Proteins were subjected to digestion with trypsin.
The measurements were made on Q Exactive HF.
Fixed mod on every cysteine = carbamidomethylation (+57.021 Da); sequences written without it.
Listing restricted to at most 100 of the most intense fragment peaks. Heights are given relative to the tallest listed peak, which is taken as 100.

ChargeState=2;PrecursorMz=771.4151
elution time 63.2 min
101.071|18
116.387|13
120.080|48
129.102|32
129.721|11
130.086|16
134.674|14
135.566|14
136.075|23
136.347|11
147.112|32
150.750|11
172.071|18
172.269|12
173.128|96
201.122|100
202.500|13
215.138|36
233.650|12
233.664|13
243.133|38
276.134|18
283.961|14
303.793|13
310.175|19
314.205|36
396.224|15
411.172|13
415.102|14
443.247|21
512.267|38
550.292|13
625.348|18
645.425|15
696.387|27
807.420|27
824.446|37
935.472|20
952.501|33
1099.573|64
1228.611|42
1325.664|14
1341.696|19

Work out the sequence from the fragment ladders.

The 2+ precursor ion, m/z 771.4151, has neutral mass 1540.816 Da.

y series read C-terminus first; origin at water plus a proton (19.018):
y1 147.112: +128.094 = K
y2 310.175: +163.063 = Y
y4 512.267: +202.092 = a gap that fits A + M, or T + T (order open)
y5 625.348: +113.081 = L/I
y6 696.387: +71.039 = A
y7 824.446: +128.059 = Q
y8 952.501: +128.055 = Q
y9 1099.573: +147.072 = F
y10 1228.611: +129.038 = E
y11 1341.696: +113.085 = L/I
The whole peptide (MH+) lies 200.13 above the last y ion, matching a gap that fits L/I + S, or T + V (order open)

b series, read from the N-terminus, starting from a proton (1.007):
b2 201.122: +200.115 = a gap that fits L/I + S, or T + V (order open)
b3 314.205: +113.083 = L/I
b4 443.247: +129.042 = E

Partial sequence: [gap 200.115]LEFQQAL[gap 202.092]YK. Each L may be isoleucine.

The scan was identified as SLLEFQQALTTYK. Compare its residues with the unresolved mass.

The gap of 200.115 is SL, calculated 200.116.
The gap of 202.092 is TT, calculated 202.095.
Calculated mass 1540.814 Da; observed 1540.816 Da.

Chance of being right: 0.99
What each peak is: y(1) (147.112), y(2) (310.175), y(4) (512.267), y(5) (625.348), y(6) (696.387), y(7) (824.446), y(8) (952.501), y(9) (1099.573), y(9)++ (550.292), y(10) (1228.611), y(11) (1341.696), b(2) (201.122), b(3) (314.205), b(4) (443.247), y(1)-H2O (129.102), y(1)-NH3 (130.086), y(7)-NH3 (807.420), y(8)-NH3 (935.472), a(2) (173.128), int LT (215.138), int LE (243.133), int FQ (276.134), Q immonium (101.071), F immonium (120.080), Y immonium (136.075)